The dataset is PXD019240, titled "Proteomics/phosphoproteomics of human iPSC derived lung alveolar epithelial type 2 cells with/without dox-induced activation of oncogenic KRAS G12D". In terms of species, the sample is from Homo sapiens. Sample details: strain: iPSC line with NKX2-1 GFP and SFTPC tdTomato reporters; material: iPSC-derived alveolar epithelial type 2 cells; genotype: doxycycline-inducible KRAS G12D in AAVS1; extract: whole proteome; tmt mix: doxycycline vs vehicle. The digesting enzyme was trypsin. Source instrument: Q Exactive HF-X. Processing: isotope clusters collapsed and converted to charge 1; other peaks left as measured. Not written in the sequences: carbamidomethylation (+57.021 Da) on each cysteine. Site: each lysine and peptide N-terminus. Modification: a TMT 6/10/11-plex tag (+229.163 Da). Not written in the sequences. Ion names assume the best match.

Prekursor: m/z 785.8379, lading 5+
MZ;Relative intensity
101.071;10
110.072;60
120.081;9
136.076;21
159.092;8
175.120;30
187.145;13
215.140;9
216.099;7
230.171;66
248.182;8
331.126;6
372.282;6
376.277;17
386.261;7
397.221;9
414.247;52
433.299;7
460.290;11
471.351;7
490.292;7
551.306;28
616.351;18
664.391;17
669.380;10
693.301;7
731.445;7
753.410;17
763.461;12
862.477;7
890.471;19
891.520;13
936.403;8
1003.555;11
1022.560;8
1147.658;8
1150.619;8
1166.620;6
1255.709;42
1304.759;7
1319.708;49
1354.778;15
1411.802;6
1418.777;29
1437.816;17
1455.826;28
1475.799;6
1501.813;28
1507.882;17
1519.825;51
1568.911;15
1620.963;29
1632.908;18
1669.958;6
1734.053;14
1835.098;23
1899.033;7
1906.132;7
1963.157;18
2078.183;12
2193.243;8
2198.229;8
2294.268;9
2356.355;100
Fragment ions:
y1 +R 175.120
y4 +PAA 414.247
y5 +H 551.306
y6 +L 664.391
y7 +V 763.461
y8 +Q 891.520
y9 +M 1022.560
y10 +Q 1150.619
y11 +K 1507.882
y12 +L 1620.963
y13 +I 1734.053
y14 +T 1835.098
y15 +A 1906.132
y16 +G 1963.157
y17 +D 2078.183
b2 +M[+15.9949]I 490.292
b6 1147.658
b8 +GD 1319.708
b9 +V 1418.777
b10 +T 1519.825
b11 +I 1632.908
y4-NH3 397.221
b4-CH4SO 669.380
b8-CH4SO 1255.709
b9-CH4SO 1354.778
b10-CH4SO 1455.826
b10-H2O 1501.813
b11-CH4SO 1568.911
b12-CH4SO 1669.958
b14-CH4SO 1899.033
internal-TI-CO 187.145
internal-TI 215.140
internal-TN 216.099
internal-TND 331.126
internal-LK 471.351
immonium Q 101.071
immonium H 110.072
cleaved tag 230.171
Ranking:
- M[+15.9949]IQDGKGDVTITNDGATILKQMQVLHPAAR (confidence 0.99)
Matched intensity: 69%
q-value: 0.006
Species: Homo sapiens
Order not shown by the fragments: M1-I2, Q3-K6, G7-D8, T12-N13, P27-A29